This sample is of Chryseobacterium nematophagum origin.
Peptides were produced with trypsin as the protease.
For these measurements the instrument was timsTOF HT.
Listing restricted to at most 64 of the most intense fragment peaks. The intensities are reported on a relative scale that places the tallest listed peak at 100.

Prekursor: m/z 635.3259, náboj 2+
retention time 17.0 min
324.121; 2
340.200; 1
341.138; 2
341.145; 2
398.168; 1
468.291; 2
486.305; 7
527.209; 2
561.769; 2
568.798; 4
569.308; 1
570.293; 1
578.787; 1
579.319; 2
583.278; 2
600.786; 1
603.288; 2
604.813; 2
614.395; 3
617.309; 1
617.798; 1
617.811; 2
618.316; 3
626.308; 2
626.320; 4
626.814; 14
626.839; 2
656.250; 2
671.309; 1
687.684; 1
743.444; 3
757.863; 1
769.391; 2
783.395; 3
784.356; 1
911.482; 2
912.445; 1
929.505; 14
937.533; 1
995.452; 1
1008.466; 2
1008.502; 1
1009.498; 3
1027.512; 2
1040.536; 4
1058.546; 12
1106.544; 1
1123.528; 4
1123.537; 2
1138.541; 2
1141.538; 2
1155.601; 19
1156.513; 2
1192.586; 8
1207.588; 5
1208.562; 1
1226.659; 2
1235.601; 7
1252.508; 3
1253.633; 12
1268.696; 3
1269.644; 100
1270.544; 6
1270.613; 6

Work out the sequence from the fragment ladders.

At charge 2+, a precursor m/z of 635.3259 gives a neutral mass of 1268.637 Da.

y ladder (C-terminus first), start = water + proton (19.018):
y ion 486.305: +467.287 = a stretch of undetermined residues
y ion 614.395: +128.090 = K
y ion 743.444: +129.049 = E
y ion 929.505: +186.061 = a mass that would fit W, or A + D, or E + G
y ion 1058.546: +129.041 = E
y ion 1155.601: +97.055 = P
How far from the last y ion to MH+? 114.04 = N

b series, read from the N-terminus, beginning at a proton (1.007):
b ion 341.145: +340.138 = a stretch of undetermined residues
b ion 398.168: +57.023 = G
b ion 527.209: +129.041 = E
b ion 656.250: +129.041 = E
b ion 784.356: +128.106 = K
b ion 995.452: +211.096 = a mass that would fit N + P
b ion 1123.537: +128.085 = K
Step from the last b ion to MH+ less water: 128.10 = K

Sequence with mass gaps: NPEGEEK<gap 211.096>KK.

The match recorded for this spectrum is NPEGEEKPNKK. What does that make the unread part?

211.096: PN, 211.096 by calculation
Calculated mass 1268.636 Da; observed 1268.637 Da.

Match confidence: 0.99
Ions assigned: [(324.12, "b3-NH3"), (340.20, "internal KPN"), (341.15, "b3"), (398.17, "b4"), (468.29, "y4-H2O"), (486.31, "y4"), (527.21, "b5"), (614.40, "y5"), (626.32, "parent-H2O++"), (626.81, "parent-NH3++"), (656.25, "b6"), (743.44, "y6"), (784.36, "b7"), (929.51, "y8"), (995.45, "b9"), (1040.54, "y9-H2O"), (1058.55, "y9"), (1123.54, "b10"), (1155.60, "y10"), (1269.64, "parent")]